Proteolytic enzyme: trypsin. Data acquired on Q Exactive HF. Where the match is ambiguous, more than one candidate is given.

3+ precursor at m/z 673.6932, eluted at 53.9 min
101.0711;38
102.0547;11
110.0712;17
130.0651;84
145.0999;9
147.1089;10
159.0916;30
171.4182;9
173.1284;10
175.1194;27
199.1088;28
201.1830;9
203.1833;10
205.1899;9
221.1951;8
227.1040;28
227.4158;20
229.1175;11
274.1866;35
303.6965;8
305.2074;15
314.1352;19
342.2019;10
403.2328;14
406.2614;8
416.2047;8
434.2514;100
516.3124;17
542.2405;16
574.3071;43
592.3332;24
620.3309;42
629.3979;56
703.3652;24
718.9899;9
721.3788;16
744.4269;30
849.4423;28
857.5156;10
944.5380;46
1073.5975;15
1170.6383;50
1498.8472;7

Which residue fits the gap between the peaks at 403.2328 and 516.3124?
Spacing 113.0796 -> leucine or isoleucine (L/I), residue mass 113.0841.

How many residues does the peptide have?
14 residues.

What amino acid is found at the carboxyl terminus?
R = arginine.

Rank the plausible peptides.
[iTRAQ8plex]-EWTQPESLDLLEVR
Match confidence: firm

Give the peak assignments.
175.1194,y_1 +R
274.1866,y_2 +V
403.2328,y_3 +E
516.3124,y_4 +L
629.3979,y_5 +L
744.4269,y_6 +D
857.5156,y_7 +L
944.5380,y_8 +S
1073.5975,y_9 +E
1170.6383,y_10 +P
434.2514,b_1 +[iTRAQ8plex]-E
620.3309,b_2 +W
721.3788,b_3 +T
849.4423,b_4 +Q
703.3652,b_3-H2O
406.2614,a_1
592.3332,a_2
199.1088,internal-PE-CO
227.1040,internal-PE
229.1175,internal-LD
314.1352,internal-PES
342.2019,internal-LDL
101.0711,immonium Q
102.0547,immonium E
159.0916,immonium W

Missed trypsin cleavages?
No, none.

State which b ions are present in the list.
b1, b2, b3 and b4.

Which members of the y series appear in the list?
y1, y2, y3, y4, y5, y6, y7, y8, y9 and y10.